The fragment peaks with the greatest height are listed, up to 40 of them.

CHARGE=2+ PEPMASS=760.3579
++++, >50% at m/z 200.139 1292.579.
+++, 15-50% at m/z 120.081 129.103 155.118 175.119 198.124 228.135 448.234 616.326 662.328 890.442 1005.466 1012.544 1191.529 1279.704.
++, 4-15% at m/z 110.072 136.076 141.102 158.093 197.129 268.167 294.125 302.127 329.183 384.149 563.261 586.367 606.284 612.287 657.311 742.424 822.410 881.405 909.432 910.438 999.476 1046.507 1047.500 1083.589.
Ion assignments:
y1-NH3 158.09
y1 175.12
a2 200.14
b2 228.14
b3 329.18
y3 448.23
y4 563.26
y5 662.33
y7 890.44
y8 1005.47
y10 1191.53
y11 1292.58
Candidate: [Carbamidomethyl]-AVTGEDEVVDLC[Carbamidomethyl]R
Match confidence: 0.65
Alternatives: none

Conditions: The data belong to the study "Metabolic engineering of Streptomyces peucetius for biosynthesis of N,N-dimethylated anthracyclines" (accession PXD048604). In terms of species, the sample is from Streptomyces peucetius subsp. caesius. The peptides come from proteins digested with trypsin. Acquisition details: instrument Q Exactive HF, fragmentation HCD.